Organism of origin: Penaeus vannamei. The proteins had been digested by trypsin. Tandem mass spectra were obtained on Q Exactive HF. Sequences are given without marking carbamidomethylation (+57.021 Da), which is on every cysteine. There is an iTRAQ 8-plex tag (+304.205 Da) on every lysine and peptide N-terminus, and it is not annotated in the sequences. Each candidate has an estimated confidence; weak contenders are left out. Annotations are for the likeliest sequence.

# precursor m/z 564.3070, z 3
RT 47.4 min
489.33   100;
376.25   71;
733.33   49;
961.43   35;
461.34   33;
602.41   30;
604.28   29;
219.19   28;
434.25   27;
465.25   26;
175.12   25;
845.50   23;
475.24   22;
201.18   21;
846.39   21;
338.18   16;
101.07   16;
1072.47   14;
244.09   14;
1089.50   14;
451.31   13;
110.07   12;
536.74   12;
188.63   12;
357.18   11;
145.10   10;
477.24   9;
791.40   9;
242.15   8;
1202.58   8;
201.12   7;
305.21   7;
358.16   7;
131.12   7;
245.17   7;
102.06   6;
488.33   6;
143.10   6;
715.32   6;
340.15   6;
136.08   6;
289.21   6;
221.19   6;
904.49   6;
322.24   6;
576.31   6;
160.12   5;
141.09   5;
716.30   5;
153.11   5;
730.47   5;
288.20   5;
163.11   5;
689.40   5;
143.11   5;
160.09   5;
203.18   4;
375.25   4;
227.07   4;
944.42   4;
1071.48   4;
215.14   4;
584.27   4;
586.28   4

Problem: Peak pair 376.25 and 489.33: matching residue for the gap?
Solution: It works out to 113.08, which fits leucine or isoleucine (L/I) (residue mass 113.08).

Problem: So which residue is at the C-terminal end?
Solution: That is arginine (R).

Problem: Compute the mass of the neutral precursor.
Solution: 1689.899 Da. Working: subtract the proton mass 1.00728 from the m/z, then multiply by 3.

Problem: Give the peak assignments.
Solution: 102.06 (E immonium), 175.12 (y1), 244.09 (int(DAG)), 288.20 (y2), 357.18 (int(LDAG)), 376.25 (b1), 461.34 (a2), 489.33 (b2), 536.74 (y10-NH3++), 602.41 (b3), 845.50 (b6), 1071.48 (y10-H2O), 1072.47 (y10-NH3), 1089.50 (y10), 1202.58 (y11)

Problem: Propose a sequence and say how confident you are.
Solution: AILDAGMNPSELR
Certainty: firm, 99%
Alternative assignments: none close

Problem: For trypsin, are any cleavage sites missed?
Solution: No missed sites.